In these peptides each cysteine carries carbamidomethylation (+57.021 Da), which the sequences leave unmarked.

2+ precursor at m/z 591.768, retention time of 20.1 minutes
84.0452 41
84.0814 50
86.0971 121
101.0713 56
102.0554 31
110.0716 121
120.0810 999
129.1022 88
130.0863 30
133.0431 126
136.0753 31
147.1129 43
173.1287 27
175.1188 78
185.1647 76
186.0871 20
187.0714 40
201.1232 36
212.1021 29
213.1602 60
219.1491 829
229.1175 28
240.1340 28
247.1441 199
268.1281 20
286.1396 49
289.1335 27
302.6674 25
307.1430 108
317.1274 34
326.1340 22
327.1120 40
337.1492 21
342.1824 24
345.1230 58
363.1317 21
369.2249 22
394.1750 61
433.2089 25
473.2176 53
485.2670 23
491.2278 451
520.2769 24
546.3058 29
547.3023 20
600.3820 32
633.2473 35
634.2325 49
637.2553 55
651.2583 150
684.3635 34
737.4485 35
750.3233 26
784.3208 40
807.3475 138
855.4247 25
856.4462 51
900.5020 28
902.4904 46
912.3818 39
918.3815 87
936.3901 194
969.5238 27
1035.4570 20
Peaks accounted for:
  84.05 E-H2O immonium
  84.08 K-NH3 immonium
  102.06 E immonium
  120.08 F immonium
  129.10 y1-H2O
  130.09 y1-NH3
  133.04 C(cam) immonium
  147.11 y1
  187.07 int EG
  201.12 int VE-CO
  219.15 a2
  229.12 int VE
  247.14 b2
  268.13 int VEG-H2O
  286.14 int VEG
  289.13 y2-H2O
  307.14 y2
  317.13 y5-H2O(2+)
  326.13 y5(2+)
  327.11 int CPS-H2O
  345.12 int CPS
  394.18 y3
  433.21 b4
  473.22 y4-H2O
  491.23 y4
  633.25 y5-H2O
  634.23 y5-NH3
  651.26 y5
  750.32 y6
  807.35 y7
  918.38 y8-H2O
  936.39 y8
  1035.46 y9
Rank 1: FVEGVCPSCK
Confidence: 99%
Mods: only the fixed ones; Elemental formula: C50H79N13O16S2; Monoisotopic mass: 1181.5209 Da; Share of listed intensity explained: 77%; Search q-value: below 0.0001; From protein: Methionine--tRNA ligase, cytoplasmic (EmuJ_000972000, A0A068YB62); Residues: 388-397; Taxon: Echinococcus multilocularis; Measured neutral mass: 1181.521 Da; Stretches of unproven order: none

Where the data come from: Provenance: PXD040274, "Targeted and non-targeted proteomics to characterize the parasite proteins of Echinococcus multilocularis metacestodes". Taxon: Echinococcus multilocularis. Conditions of this sample: material: metacestode vesicle tissue; method: nanoLC C18, Q Exactive, data-dependent label-free. The proteins were cleaved with trypsin. Fragmented using HCD.